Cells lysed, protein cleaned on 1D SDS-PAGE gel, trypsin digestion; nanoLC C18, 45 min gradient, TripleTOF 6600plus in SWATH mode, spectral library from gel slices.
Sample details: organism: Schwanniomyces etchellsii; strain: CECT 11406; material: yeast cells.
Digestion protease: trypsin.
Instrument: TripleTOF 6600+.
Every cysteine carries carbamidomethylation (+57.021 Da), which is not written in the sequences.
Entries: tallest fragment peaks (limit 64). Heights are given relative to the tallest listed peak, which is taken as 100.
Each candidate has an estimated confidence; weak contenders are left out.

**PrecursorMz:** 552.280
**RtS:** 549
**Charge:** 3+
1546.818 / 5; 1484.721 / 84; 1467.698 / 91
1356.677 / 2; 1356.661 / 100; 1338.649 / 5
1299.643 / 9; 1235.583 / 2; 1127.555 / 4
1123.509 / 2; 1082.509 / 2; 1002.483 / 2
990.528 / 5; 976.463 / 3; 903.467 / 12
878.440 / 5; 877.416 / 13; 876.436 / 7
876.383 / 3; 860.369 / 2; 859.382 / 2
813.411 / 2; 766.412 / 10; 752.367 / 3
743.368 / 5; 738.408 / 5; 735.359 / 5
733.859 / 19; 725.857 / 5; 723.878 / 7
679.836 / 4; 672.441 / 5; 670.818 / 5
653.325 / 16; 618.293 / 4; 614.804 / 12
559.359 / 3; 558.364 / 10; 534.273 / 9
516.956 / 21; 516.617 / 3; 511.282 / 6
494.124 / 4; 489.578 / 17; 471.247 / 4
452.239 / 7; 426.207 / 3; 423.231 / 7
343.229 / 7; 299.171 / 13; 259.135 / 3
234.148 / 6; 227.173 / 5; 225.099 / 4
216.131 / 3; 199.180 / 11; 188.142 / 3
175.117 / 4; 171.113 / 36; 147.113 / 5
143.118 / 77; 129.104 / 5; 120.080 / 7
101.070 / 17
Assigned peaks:
| m/z | ion |
|---|---|
| 147.113 | y1 |
| 653.325 | y6 |
| 766.412 | y7 |
| 903.467 | y8 |
| 452.239 | y8++ |
| 1127.555 | y10 |
| 614.804 | y11++ |
| 1299.643 | y12 |
| 1356.661 | y13 |
| 1484.721 | y14 |
| 171.113 | b2 |
| 299.171 | b3 |
| 752.367 | b8 |
| 216.131 | y2-H2O |
| 1338.649 | y13-H2O |
| 1467.698 | y14-NH3 |
| 733.859 | y14-H2O++ |
| 143.118 | a2 |
| 225.099 | internal SH |
| 101.070 | Imm-Q |
| 120.080 | Imm-F |
Likeliest peptide: GIQGATSHHLGTNFSK
Conf.: secure, 99%
Mods: none
Chemical formula: C71H111N23O23
Intensity explained: 70%
Backbone bonds with an ion: 9 of 15
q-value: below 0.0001
Observed mass: 1653.818 Da